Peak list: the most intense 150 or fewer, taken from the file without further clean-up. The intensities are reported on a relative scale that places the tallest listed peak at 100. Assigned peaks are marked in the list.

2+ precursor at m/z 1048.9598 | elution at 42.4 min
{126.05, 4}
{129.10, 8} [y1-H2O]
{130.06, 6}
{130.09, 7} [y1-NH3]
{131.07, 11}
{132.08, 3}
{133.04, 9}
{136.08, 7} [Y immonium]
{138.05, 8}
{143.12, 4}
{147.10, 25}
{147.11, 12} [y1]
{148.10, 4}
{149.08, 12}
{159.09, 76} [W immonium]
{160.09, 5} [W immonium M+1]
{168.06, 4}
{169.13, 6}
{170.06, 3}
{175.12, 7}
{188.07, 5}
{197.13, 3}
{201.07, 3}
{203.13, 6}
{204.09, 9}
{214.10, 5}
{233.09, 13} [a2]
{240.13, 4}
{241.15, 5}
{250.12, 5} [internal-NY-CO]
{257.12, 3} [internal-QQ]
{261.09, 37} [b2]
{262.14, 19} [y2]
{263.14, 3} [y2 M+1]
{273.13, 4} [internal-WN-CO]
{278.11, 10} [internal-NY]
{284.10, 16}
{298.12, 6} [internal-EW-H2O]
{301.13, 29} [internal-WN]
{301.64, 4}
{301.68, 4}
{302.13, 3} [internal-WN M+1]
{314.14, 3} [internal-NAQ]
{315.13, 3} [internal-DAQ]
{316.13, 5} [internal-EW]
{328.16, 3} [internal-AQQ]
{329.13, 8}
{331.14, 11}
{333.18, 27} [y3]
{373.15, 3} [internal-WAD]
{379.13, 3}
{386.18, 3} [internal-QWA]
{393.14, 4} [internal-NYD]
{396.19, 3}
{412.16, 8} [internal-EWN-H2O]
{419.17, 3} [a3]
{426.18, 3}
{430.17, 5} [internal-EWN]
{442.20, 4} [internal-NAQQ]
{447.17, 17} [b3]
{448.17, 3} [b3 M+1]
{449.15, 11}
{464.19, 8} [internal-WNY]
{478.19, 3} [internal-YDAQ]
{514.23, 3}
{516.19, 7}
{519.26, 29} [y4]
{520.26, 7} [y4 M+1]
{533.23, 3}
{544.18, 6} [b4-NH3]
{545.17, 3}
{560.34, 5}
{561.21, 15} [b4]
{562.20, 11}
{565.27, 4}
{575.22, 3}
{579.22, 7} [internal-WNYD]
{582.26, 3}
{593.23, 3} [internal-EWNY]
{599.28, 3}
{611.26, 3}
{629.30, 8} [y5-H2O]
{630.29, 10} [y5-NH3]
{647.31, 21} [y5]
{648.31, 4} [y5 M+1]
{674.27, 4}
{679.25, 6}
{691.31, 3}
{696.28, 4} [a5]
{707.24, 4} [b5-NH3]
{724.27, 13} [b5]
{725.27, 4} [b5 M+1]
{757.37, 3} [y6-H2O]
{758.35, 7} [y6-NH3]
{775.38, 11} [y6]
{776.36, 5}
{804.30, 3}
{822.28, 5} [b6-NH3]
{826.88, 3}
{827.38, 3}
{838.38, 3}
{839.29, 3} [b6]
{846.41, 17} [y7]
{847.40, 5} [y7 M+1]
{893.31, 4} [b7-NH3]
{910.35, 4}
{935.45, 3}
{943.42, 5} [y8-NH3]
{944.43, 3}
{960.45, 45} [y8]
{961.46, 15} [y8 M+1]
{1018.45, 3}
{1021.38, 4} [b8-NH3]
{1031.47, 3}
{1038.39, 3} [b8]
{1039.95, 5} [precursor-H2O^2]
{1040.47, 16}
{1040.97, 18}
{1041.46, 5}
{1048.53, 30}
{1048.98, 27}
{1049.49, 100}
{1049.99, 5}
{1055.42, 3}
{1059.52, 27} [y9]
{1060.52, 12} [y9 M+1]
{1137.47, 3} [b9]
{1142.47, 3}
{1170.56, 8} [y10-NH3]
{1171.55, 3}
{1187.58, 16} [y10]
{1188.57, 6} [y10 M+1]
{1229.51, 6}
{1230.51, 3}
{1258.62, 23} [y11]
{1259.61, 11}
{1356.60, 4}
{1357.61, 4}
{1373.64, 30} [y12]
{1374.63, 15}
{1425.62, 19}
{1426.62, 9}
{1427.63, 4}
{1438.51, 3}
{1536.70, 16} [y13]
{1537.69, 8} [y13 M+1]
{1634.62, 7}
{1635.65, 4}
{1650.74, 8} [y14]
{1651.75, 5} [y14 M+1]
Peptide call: MEWNYDAQVNAQQWADK
Conf.: 99%
Modified residues: none; Formula: C92H129N25O30S; Monoisotopic mass: 2095.9058 Da; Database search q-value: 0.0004; Neutral mass: 2095.905 Da; Stretches of unproven order: M1-E2

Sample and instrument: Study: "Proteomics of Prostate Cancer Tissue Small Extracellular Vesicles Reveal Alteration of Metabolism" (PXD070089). Sample origin: Mus musculus. The peptides result from digestion with trypsin. Spectra were recorded on Q Exactive HF using HCD fragmentation.